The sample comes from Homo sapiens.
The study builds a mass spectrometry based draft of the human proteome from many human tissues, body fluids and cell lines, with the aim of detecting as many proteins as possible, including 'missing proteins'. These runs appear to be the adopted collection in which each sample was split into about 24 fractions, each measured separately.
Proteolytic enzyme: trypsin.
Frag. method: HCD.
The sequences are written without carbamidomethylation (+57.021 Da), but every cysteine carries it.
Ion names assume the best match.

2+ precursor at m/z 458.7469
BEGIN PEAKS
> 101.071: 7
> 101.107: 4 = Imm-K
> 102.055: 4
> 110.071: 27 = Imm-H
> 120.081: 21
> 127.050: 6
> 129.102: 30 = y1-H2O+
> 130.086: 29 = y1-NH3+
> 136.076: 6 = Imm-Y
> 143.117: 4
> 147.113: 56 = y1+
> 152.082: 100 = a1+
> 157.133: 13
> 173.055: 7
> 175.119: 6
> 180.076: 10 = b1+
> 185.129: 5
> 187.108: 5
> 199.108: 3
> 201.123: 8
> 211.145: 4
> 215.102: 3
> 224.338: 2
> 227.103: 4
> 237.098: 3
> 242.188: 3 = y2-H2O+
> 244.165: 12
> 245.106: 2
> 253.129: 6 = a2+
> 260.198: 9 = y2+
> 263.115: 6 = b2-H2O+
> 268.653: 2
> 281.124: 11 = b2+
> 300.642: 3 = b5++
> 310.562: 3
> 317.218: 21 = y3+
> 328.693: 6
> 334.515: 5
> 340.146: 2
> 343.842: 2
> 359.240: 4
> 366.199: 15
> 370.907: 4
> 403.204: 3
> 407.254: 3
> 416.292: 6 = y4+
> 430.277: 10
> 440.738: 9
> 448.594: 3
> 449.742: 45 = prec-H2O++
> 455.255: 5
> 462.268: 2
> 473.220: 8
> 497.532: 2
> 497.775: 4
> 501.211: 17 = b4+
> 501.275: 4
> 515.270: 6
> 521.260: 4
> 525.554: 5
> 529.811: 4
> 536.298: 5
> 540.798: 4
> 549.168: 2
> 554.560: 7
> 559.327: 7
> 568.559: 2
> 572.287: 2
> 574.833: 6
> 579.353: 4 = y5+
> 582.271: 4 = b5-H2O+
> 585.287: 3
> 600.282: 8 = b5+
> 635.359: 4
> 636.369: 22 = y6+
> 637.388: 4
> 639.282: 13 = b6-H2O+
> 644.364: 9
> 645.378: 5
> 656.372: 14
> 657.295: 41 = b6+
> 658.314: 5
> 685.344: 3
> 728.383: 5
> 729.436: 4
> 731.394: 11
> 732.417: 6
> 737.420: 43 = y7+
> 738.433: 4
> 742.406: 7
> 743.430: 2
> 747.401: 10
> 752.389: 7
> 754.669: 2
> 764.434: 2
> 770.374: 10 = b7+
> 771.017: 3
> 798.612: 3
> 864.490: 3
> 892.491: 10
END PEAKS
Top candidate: (ac)-HTGYVGLK
Probability correct: 0.99
Mods: acetylation on the N-terminus; Chemical formula: C42H65N11O12; Explained intensity: 57%; Bonds covered: 7 of 7; Organism: Homo sapiens